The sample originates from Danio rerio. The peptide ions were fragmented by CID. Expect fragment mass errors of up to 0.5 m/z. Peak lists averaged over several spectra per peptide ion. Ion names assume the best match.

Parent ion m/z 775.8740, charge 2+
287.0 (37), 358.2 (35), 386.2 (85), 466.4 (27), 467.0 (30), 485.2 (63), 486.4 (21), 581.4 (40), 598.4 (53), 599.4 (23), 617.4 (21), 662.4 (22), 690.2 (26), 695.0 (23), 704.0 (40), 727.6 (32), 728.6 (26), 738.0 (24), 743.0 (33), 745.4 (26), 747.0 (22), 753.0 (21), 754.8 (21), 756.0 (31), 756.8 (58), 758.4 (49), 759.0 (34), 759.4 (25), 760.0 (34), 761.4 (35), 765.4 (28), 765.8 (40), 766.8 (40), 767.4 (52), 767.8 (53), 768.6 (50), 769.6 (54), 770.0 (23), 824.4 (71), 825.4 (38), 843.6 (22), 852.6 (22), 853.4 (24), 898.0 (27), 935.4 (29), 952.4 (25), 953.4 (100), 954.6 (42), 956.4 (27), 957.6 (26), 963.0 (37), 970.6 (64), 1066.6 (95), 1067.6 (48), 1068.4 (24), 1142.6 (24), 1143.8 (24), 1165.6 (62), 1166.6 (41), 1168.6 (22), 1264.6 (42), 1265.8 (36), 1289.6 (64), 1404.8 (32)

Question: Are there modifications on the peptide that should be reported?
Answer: Yep: acetylation on the N-terminus.

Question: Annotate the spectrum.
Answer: 466.4 is y4, 581.4 is y5 +D, 824.4 is y7 +DQ, 953.4 is y8 +E, 1066.6 is y9 +I, 1165.6 is y10 +V, 1264.6 is y11 +V, 386.2 is b3 +[+42.0106]-MIV, 485.2 is b4 +V, 598.4 is b5 +I, 970.6 is b8 +EDQ, 1142.6 is b10 +DG, 1289.6 is b11 +F, 1404.8 is b12 +D, 935.4 is y8-H2O, 358.2 is a3, 486.4 is b4 13C, 599.4 is b5 13C, 825.4 is y7 13C, 954.6 is y8 13C, 1067.6 is y9 13C, 1166.6 is y10 13C

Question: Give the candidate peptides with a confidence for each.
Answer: {"[+42.0106]-MIVVIEDQDGFDK": "99%"}

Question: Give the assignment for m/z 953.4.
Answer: m/z 953.4, ion y8, the last 8 residues (EDQDGFDK), charge 1+.

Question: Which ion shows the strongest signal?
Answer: m/z 953.4 is labelled y8, which refers to the last 8 residues (EDQDGFDK), charge 1+.